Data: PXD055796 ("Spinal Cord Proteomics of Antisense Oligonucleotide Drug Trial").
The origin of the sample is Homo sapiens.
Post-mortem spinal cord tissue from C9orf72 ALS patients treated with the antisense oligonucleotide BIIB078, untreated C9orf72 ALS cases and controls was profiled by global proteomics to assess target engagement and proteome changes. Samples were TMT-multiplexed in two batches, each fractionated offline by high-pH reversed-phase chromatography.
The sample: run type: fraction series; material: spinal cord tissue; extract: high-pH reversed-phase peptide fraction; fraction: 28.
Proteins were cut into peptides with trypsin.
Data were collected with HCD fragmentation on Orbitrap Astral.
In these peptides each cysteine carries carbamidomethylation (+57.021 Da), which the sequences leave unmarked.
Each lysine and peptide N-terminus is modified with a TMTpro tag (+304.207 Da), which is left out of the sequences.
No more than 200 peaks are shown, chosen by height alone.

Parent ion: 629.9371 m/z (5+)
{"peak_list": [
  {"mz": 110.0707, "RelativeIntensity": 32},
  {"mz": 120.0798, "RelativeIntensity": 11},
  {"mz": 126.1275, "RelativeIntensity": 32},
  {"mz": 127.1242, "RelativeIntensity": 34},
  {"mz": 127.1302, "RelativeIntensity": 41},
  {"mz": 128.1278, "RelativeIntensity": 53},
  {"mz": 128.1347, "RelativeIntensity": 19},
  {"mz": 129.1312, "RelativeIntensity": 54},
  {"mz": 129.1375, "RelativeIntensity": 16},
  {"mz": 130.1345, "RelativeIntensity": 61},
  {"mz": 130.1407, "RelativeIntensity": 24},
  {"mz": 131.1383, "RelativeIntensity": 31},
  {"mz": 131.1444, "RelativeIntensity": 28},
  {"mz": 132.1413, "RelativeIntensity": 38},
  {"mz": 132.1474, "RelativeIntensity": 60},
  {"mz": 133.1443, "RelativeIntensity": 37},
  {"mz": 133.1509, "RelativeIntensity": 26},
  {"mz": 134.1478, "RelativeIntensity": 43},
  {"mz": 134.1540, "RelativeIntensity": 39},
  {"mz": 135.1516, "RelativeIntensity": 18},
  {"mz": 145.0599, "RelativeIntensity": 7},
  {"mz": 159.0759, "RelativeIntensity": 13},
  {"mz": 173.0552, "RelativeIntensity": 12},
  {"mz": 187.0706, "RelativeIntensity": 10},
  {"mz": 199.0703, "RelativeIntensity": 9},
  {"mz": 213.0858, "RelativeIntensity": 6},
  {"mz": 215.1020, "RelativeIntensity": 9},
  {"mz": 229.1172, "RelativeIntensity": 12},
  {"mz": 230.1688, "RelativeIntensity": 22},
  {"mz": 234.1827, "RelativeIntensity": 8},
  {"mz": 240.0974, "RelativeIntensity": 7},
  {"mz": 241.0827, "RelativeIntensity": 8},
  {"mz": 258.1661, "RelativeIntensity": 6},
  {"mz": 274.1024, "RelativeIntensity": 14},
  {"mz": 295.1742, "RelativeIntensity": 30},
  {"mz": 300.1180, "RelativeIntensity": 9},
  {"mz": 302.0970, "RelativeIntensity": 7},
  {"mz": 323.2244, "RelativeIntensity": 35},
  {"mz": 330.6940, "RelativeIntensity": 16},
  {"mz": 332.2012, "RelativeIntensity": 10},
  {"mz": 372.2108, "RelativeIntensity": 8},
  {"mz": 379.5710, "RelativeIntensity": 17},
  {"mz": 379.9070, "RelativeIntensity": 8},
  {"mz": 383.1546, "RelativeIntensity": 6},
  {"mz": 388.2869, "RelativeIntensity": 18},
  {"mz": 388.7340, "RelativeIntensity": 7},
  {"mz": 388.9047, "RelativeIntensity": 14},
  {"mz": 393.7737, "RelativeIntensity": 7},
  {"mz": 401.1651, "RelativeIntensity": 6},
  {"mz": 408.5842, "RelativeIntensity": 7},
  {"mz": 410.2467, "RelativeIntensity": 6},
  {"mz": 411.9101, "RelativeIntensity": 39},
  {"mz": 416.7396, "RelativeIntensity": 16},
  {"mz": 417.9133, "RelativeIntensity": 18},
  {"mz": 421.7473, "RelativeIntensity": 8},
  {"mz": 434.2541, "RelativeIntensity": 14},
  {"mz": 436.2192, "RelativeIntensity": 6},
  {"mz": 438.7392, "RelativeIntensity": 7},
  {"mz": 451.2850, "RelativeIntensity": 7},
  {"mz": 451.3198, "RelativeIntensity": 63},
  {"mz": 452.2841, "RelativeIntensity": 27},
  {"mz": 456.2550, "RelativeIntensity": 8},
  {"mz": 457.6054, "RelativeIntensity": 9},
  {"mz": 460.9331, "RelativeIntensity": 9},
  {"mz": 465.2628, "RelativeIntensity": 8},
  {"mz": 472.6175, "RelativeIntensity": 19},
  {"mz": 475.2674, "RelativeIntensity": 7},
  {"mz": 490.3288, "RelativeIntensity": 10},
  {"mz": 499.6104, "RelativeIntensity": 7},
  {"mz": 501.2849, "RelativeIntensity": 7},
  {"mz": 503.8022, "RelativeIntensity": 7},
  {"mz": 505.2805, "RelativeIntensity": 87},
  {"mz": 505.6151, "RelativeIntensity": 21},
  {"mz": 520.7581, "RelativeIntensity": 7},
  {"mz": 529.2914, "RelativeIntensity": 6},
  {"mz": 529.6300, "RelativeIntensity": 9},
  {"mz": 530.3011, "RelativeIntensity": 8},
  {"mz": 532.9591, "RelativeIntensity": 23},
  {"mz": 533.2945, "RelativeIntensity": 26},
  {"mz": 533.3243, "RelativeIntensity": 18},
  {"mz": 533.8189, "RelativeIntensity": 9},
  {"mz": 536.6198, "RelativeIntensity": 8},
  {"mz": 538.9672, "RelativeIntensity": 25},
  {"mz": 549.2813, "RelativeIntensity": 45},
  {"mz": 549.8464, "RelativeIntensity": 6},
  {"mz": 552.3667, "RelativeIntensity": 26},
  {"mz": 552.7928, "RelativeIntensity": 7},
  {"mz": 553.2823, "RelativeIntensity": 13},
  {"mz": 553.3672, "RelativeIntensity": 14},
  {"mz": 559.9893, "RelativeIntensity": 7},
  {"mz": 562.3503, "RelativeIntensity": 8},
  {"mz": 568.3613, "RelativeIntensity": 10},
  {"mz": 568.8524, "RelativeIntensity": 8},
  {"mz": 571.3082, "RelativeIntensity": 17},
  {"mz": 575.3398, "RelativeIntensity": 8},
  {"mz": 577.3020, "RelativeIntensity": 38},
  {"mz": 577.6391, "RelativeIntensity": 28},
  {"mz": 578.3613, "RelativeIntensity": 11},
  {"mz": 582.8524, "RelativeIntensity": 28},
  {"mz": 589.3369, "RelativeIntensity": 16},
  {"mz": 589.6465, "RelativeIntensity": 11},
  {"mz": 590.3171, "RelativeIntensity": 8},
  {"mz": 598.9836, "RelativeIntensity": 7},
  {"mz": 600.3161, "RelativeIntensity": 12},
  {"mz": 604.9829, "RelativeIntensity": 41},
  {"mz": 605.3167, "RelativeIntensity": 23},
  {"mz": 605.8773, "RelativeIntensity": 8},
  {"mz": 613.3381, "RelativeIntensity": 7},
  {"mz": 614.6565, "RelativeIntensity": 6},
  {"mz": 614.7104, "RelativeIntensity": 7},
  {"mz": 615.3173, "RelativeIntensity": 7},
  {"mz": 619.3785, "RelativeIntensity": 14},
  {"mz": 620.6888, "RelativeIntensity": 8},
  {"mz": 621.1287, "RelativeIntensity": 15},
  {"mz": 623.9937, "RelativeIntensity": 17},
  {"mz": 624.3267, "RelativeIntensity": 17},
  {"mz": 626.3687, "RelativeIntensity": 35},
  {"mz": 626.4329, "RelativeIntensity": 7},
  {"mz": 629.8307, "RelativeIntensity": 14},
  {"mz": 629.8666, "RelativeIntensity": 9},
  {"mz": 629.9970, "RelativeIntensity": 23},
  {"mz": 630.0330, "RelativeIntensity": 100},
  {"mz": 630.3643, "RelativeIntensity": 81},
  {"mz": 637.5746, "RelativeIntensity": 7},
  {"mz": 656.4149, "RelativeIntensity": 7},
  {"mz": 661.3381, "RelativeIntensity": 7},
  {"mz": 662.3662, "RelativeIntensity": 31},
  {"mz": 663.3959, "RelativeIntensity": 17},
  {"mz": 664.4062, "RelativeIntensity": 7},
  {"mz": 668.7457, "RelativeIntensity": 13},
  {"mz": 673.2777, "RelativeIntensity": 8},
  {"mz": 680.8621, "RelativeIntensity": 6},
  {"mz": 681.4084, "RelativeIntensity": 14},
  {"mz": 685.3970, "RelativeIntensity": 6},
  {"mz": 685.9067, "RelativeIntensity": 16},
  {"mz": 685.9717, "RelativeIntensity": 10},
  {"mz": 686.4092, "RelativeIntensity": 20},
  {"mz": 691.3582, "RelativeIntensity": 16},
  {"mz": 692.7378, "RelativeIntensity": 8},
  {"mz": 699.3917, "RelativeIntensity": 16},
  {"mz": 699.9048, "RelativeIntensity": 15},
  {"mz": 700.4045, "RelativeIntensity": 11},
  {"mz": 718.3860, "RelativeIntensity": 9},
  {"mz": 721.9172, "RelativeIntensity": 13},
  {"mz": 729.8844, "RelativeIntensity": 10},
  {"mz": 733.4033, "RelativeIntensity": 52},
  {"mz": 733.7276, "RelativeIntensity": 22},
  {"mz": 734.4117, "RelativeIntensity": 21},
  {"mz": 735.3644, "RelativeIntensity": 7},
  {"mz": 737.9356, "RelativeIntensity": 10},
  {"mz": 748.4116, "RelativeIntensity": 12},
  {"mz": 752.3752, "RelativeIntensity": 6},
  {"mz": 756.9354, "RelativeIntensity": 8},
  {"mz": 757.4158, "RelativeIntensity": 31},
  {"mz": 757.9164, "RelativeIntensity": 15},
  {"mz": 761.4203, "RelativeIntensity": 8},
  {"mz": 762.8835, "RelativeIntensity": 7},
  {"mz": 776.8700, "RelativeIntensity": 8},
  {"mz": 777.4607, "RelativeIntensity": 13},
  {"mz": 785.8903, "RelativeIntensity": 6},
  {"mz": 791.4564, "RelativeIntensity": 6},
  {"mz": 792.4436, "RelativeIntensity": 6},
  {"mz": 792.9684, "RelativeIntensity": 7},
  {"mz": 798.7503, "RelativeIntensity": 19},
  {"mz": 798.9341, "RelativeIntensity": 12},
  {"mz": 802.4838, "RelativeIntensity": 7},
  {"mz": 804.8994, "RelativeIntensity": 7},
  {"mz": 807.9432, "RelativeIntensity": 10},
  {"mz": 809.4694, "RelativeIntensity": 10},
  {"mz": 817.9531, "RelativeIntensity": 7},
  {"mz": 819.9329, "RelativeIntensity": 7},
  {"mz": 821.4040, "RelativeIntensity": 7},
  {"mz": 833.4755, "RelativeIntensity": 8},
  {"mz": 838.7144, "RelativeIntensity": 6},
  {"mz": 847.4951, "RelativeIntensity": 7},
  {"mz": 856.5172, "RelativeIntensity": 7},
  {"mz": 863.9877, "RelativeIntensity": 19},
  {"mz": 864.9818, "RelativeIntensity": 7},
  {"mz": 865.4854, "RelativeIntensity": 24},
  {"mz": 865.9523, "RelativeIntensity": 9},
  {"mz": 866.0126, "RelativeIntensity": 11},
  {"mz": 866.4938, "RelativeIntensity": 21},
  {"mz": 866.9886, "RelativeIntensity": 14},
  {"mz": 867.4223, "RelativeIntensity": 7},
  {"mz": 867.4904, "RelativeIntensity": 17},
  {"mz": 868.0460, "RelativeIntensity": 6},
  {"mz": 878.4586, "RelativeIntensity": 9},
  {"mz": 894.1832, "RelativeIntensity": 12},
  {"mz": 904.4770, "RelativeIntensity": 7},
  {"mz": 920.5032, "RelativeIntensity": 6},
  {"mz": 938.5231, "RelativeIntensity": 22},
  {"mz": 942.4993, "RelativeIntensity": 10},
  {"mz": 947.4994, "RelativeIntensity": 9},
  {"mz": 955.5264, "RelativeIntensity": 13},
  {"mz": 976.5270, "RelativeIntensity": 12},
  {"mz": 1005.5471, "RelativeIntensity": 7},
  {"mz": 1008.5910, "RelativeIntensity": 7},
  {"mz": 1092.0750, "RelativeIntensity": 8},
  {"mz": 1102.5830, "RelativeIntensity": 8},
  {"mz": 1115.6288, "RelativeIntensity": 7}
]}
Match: EDIAVN(deam)GEVEGKEEVEQETK
ID confidence: 90%
Other candidates: nothing close
Calculated monoisotopic mass: 3144.6496 Da | Precursor error: -0.1 ppm | Bond coverage: 9 of 19 | Species: Homo sapiens
Annotated peaks:
- 451.3198: y1
- 130.1345: reporter ion
- 132.1474: reporter ion
- 129.1312: reporter ion
- 128.1278: reporter ion
- 733.4033: b4
- 549.2813: b2
- 134.1478: reporter ion
- 127.1302: reporter ion
- 134.1540: reporter ion
- 132.1413: reporter ion
- 133.1443: reporter ion
- 127.1242: reporter ion
- 126.1275: reporter ion
- 131.1383: reporter ion
- 662.3662: b3
- 131.1444: reporter ion
- 552.3667: y2
- 133.1509: reporter ion
- 130.1407: reporter ion
- 733.7276: y14+++
- 734.4117: b4 M+1
- 128.1347: reporter ion
- 135.1516: reporter ion
- 663.3959: y3-H2O
- 129.1375: reporter ion
- 434.2541: b1
- 681.4084: y3
- 553.3672: y2 M+1
- 332.2012: y3-H2O++
- 809.4694: y4
- 947.4994: b6
- 791.4564: y4-H2O
- 792.4436: y4-NH3
- 920.5032: y5-H2O